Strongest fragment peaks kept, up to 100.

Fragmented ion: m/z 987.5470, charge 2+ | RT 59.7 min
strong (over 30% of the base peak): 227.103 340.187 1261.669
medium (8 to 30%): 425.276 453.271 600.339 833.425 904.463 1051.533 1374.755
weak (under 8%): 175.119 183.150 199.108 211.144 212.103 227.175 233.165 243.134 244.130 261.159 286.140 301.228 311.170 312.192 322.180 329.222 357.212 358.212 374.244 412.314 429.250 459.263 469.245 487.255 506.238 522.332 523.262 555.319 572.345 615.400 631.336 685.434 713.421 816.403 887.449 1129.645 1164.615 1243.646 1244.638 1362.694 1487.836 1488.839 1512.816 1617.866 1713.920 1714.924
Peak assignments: 175.119 (y1), 183.150 (internal IP-CO), 199.108 (internal PE-CO), 211.144 (internal IP), 212.103 (internal PN), 227.103 (internal PE), 227.175 (internal LL), 233.165 (a2), 243.134 (internal EL), 261.159 (b2), 311.170 (internal PNV), 340.187 (internal IPE), 358.212 (b3), 429.250 (internal PLFA), 453.271 (internal IPEL), 459.263 (a4), 469.245 (b4-H2O), 487.255 (b4), 506.238 (y4-NH3), 523.262 (y4), 572.345 (a5), 600.339 (b5), 631.336 (y11++), 713.421 (b6), 816.403 (y7-NH3), 833.425 (y7), 904.463 (y8), 1051.533 (y9), 1164.615 (y10), 1243.646 (y11-H2O), 1244.638 (y11-NH3), 1261.669 (y11), 1374.755 (y12), 1487.836 (y13), 1488.839 (y13 isotope), 1713.920 (y15), 1714.924 (y15 isotope)
Likeliest peptide: FIPELLPLFAPNVNSFR
ID confidence: almost certain, 99%
Alternative assignments: none
Modifications: none | Molecular formula: C96H144N22O23 | Monoisotopic mass: 1973.0775 Da | Mass error: +1.0 ppm | Cleavages seen: 11 of 16 | Measured neutral mass: 1973.079 Da | Stretches of unproven order: F1-I2, P11-V13, N14-F16

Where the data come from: The digest was prepared with trypsin. Source instrument: Q Exactive.